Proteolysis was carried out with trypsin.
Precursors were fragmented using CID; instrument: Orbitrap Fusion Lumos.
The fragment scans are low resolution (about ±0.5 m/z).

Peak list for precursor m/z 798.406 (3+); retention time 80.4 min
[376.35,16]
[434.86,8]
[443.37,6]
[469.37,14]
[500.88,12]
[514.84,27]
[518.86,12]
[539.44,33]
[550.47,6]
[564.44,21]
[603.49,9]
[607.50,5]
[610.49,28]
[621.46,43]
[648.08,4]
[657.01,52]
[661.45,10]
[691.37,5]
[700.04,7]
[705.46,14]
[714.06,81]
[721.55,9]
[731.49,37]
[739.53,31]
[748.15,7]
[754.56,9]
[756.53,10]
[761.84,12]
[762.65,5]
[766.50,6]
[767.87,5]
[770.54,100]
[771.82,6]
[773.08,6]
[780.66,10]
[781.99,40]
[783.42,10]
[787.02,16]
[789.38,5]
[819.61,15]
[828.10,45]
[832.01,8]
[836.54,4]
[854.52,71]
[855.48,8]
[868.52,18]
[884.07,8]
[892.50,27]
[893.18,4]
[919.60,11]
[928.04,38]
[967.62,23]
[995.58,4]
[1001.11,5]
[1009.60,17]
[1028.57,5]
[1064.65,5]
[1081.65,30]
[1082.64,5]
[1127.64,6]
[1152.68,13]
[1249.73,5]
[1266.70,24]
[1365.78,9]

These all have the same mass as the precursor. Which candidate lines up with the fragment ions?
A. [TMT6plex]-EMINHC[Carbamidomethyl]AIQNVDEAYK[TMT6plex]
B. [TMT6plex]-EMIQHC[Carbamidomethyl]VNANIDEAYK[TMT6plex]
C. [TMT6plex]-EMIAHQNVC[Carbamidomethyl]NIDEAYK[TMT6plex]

B. Series b and y, matched ions: 11 for A, 27 for B and 17 for C.

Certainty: high, 99%
Explained peaks: b11^2 770.54, b10^2 714.06, y5 854.52, b9^2 657.01, b12^2 828.10, b8^2 621.46, b14^2 928.04, b4 731.49, y2 539.44, y4 739.53, y7 1081.65, y3 610.49, b13^2 892.50, b6^2 514.84, y9 1266.70, y6 967.62, b7^2 564.44, b5 868.52, y1 376.35, y8 1152.68, b3 603.49, y4-H2O 721.55, y10 1365.78, y11-H2O^2 754.56, b5^2 434.86, y5 isotope 855.48, y12^2 832.01, b7 1127.64, y7 isotope 1082.64, y9-NH3 1249.73, y7-NH3 1064.65, b6 1028.57, y5-H2O 836.54, b9-H2O^2 648.08